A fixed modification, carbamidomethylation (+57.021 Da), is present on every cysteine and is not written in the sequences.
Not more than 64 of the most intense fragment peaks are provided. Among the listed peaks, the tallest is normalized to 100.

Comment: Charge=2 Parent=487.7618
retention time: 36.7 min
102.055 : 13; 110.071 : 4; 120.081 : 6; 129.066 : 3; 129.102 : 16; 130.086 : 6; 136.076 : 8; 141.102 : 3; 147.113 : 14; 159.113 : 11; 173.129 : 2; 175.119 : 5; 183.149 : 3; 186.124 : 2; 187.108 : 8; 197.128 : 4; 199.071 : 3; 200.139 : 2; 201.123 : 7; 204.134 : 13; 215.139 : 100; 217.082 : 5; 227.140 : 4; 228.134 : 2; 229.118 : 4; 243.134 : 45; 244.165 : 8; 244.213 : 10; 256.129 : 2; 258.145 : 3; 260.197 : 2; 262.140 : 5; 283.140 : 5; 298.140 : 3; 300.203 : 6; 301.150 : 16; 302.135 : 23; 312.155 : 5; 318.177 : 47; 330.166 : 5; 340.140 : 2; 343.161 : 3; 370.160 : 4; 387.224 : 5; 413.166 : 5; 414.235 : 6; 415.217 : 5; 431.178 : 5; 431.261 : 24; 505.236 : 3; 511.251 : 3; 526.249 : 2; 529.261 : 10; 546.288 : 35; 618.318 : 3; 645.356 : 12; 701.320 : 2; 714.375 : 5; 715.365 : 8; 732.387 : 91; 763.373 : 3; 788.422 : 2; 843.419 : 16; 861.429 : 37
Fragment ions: 102.06 [immonium E], 129.10 [y1-H2O], 130.09 [y1-NH3], 147.11 [y1], 186.12 [y2-H2O], 187.11 [y2-NH3], 199.07 [internal ES-H2O], 200.14 [internal IN-CO], 201.12 [internal DI-CO], 204.13 [y2], 215.14 [a2], 217.08 [internal ES], 228.13 [internal IN], 229.12 [internal DI], 243.13 [b2], 301.15 [y3-NH3], 302.14 [internal SVD], 312.16 [b3-H2O], 318.18 [y3], 330.17 [b3], 343.16 [internal DIN], 414.24 [y4-NH3], 415.22 [internal SVDI], 431.18 [internal ESVD], 431.26 [y4], 526.25 [b5-H2O], 529.26 [y5-NH3], 546.29 [y5], 645.36 [y6], 714.38 [y7-H2O], 715.37 [y7-NH3], 732.39 [y7], 843.42 [y8-H2O], 861.43 [y8]
Assignment: IESVDINGK
How sure: 99%
Elemental formula: C41H71N11O16
Share of listed intensity explained: 82%
Backbone bonds with an ion: 8 of 8
Order not shown by the fragments: none
Another precursor seems to contribute: SVAVIGASDR, 2+, precursor 487.77. Ions: 175.12 [y1], 258.15 [b3], 505.24 [y5], 618.32 [y6], 788.42 [y8]

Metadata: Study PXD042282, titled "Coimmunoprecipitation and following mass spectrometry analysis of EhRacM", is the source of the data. The origin of the sample is Entamoeba histolytica HM-1:IMSS. Sample conditions: strain: HM-1:IMSS; material: trophozoites; genotype: HA-EhRacM overexpression; treatment: DSP crosslinking; medium: BIS medium; extract: anti-HA co-immunoprecipitation eluate. Protein digestion was performed with trypsin. Analysis was carried out on Orbitrap Fusion Lumos.